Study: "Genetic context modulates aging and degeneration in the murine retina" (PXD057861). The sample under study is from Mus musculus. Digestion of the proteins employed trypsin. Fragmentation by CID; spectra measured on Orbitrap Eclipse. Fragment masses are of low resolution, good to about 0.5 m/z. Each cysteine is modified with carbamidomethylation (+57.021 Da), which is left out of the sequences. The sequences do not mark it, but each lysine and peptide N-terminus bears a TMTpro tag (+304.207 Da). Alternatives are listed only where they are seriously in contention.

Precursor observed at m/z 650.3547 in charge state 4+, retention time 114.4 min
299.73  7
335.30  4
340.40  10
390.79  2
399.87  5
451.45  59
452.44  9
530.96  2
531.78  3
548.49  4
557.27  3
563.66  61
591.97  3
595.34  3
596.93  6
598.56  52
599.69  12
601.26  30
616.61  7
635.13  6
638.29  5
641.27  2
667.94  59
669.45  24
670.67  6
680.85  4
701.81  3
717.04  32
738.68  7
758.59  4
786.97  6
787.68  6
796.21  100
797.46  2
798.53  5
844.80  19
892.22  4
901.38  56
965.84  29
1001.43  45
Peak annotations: 796.21 = b11++ | 451.45 = y1 | 901.38 = b13++ | 598.56 = y2 | 1001.43 = b15++ | 965.84 = b14++ | 669.45 = y3 | 844.80 = b12++ | 599.69 = y2 M+1 | 452.44 = y1 M+1 | 738.68 = b10++ | 616.61 = b8++ | 299.73 = y2++ | 798.53 = y4 | 399.87 = y4++ | 335.30 = y3++
Rank 1: TVLEHYALEDDPLEAFK
Estimated confidence: 99%
Modified residues: only the fixed ones | Formula: C107[13C]14H186N22[15N]4O36 | Explained intensity: 62% | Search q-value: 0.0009 | Observed mass: 2597.390 Da